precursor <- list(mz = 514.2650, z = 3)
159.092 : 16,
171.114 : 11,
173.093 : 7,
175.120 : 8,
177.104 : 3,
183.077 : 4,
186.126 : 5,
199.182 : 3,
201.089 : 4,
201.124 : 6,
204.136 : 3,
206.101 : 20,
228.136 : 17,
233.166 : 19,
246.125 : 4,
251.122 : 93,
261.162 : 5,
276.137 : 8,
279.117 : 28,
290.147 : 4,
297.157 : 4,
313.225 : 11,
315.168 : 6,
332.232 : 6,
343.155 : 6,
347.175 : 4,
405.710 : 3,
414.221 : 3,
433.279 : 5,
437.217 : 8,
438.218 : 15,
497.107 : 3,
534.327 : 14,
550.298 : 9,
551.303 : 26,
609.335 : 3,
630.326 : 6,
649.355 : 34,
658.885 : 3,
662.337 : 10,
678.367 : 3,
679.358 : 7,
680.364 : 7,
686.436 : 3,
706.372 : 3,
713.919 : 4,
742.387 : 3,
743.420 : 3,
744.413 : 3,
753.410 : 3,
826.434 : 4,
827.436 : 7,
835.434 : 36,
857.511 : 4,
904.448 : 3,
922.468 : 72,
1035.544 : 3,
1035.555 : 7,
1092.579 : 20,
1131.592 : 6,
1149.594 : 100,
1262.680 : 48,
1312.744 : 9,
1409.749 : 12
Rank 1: MFIGGLSWDTTK(cam)K
Confidence: 40%
Close rivals: MFIGGLSWDTTKK(cam) (30%)
Precursor neutral mass: 1539.773 Da
Fragment assignments under the best match: 332.232 is y2+, 433.279 is y3+, 534.327 is y4+, 649.355 is y5+, 835.434 is y6+, 922.468 is y7+, 1035.544 is y8+, 1092.579 is y9+, 1149.594 is y10+, 1262.680 is y11+, 1409.749 is y12+, 279.117 is b2+, 904.448 is y7-H2O+, 1131.592 is y10-H2O+, 251.122 is a2+, 171.114 is internal IG, 201.124 is internal LS, 228.136 is internal IGG, 233.166 is internal FI-CO, 261.162 is internal FI, 315.168 is internal GGLS, 159.092 is immonium W

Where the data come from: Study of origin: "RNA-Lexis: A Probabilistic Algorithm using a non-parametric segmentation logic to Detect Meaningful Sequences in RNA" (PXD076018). The specimen is from Homo sapiens. Cleavage enzyme: trypsin. Spectra from Orbitrap Exploris 480. Charge deconvolution was applied to those fragments whose charge was readable.